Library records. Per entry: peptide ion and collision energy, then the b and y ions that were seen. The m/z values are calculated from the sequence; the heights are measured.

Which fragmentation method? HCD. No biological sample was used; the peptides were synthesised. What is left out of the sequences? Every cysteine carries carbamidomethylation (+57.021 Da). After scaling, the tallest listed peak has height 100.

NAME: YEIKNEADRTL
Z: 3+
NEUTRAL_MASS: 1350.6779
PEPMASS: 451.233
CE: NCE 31
m/z: 132.102 | rel: 15 | annotation: y1
m/z: 293.113 | rel: 16 | annotation: b2
m/z: 389.251 | rel: 21 | annotation: y3
m/z: 473.751 | rel: 39 | annotation: y8++
m/z: 504.278 | rel: 34 | annotation: y4
m/z: 530.293 | rel: 13 | annotation: y9++
m/z: 575.315 | rel: 43 | annotation: y5
m/z: 594.815 | rel: 11 | annotation: y10++
m/z: 704.357 | rel: 28 | annotation: y6
m/z: 818.400 | rel: 100 | annotation: y7
m/z: 946.495 | rel: 20 | annotation: y8

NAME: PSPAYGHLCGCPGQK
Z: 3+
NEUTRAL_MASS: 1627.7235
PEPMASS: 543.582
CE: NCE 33
m/z: 147.113 | rel: 50 | annotation: y1
m/z: 185.092 | rel: 51 | annotation: b2
m/z: 275.171 | rel: 5 | annotation: y2
m/z: 332.193 | rel: 5 | annotation: y3
m/z: 355.666 | rel: 3 | annotation: b7++
m/z: 429.246 | rel: 36 | annotation: y4
m/z: 516.245 | rel: 5 | annotation: b5
m/z: 520.735 | rel: 5 | annotation: b10++
m/z: 528.739 | rel: 8 | annotation: y9++
m/z: 557.250 | rel: 10 | annotation: y10++
m/z: 573.267 | rel: 5 | annotation: b6
m/z: 638.782 | rel: 29 | annotation: y11++
m/z: 646.298 | rel: 13 | annotation: y6
m/z: 674.300 | rel: 33 | annotation: y12++
m/z: 722.827 | rel: 100 | annotation: y13++
m/z: 766.343 | rel: 34 | annotation: y14++
m/z: 806.328 | rel: 18 | annotation: y7
m/z: 919.412 | rel: 17 | annotation: y8
m/z: 1056.471 | rel: 5 | annotation: y9
m/z: 1113.493 | rel: 8 | annotation: y10

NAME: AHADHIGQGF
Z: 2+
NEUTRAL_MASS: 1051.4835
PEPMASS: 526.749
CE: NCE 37
m/z: 166.086 | rel: 85 | annotation: y1
m/z: 209.103 | rel: 100 | annotation: b2
m/z: 223.108 | rel: 21 | annotation: y2
m/z: 266.617 | rel: 14 | annotation: b5++
m/z: 280.140 | rel: 15 | annotation: b3
m/z: 323.159 | rel: 6 | annotation: b6++
m/z: 351.166 | rel: 6 | annotation: y3
m/z: 351.670 | rel: 12 | annotation: b7++
m/z: 387.182 | rel: 2 | annotation: y7++
m/z: 395.167 | rel: 18 | annotation: b4
m/z: 408.188 | rel: 7 | annotation: y4
m/z: 415.699 | rel: 9 | annotation: b8++
m/z: 444.210 | rel: 5 | annotation: b9++
m/z: 491.230 | rel: 9 | annotation: y9++
m/z: 521.272 | rel: 5 | annotation: y5
m/z: 532.226 | rel: 76 | annotation: b5
m/z: 645.310 | rel: 14 | annotation: b6
m/z: 658.331 | rel: 7 | annotation: y6
m/z: 702.332 | rel: 15 | annotation: b7
m/z: 773.358 | rel: 5 | annotation: y7
m/z: 830.390 | rel: 3 | annotation: b8
m/z: 844.395 | rel: 15 | annotation: y8
m/z: 887.412 | rel: 5 | annotation: b9

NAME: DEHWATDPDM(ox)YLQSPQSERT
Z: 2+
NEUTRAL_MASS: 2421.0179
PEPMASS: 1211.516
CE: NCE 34
m/z: 245.077 | rel: 9 | annotation: b2
m/z: 276.167 | rel: 6 | annotation: y2
m/z: 382.136 | rel: 100 | annotation: b3
m/z: 405.209 | rel: 3 | annotation: y3
m/z: 492.241 | rel: 4 | annotation: y4
m/z: 568.215 | rel: 18 | annotation: b4
m/z: 639.252 | rel: 13 | annotation: b5
m/z: 717.353 | rel: 13 | annotation: y6
m/z: 740.300 | rel: 3 | annotation: b6
m/z: 804.385 | rel: 9 | annotation: y7
m/z: 855.327 | rel: 8 | annotation: b7
m/z: 932.443 | rel: 6 | annotation: y8
m/z: 1045.527 | rel: 3 | annotation: y9
m/z: 1208.591 | rel: 2 | annotation: y10

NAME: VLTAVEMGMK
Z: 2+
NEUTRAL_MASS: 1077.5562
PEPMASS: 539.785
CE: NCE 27
m/z: 147.113 | rel: 20 | annotation: y1
m/z: 213.160 | rel: 31 | annotation: b2
m/z: 314.207 | rel: 6 | annotation: b3
m/z: 335.175 | rel: 4 | annotation: y3
m/z: 433.709 | rel: 6 | annotation: y8++
m/z: 466.215 | rel: 7 | annotation: y4
m/z: 490.251 | rel: 3 | annotation: y9++
m/z: 595.258 | rel: 10 | annotation: y5
m/z: 694.326 | rel: 23 | annotation: y6
m/z: 765.363 | rel: 22 | annotation: y7
m/z: 866.411 | rel: 100 | annotation: y8
m/z: 979.495 | rel: 13 | annotation: y9